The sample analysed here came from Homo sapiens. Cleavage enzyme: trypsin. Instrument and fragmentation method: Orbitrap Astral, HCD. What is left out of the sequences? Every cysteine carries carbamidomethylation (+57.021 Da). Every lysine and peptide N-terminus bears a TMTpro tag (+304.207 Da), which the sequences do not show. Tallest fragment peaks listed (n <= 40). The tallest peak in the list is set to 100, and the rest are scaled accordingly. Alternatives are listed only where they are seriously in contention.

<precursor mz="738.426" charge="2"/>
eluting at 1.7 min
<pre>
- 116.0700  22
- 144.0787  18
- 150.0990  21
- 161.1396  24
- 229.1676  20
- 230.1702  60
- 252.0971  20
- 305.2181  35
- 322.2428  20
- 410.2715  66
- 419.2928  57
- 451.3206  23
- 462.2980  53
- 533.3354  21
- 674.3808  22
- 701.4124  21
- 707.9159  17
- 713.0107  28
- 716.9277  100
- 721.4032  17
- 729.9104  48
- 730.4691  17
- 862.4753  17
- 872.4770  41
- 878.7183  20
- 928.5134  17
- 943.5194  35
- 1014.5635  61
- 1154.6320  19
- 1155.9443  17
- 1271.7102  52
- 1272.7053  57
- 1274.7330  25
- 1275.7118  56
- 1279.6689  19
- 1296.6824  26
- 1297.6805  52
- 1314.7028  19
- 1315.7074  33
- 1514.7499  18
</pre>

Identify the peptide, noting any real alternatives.
R[+0.9840]AAGGGSYK (0.90)

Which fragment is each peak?
451.3206 y1 +K
701.4124 y3 +SY
872.4770 y6 +GGG
943.5194 y7 +A
1014.5635 y8 +A
462.2980 b1 +R[+0.9840]
533.3354 b2 +A
862.4753 b7
729.9104 precursor-NH3^2+

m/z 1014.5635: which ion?
The m/z 1014.5635 peak is y8, meaning the last 8 residues (AAGGGSYK), charge 1+.

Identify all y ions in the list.
y1, y3, y6, y7 and y8.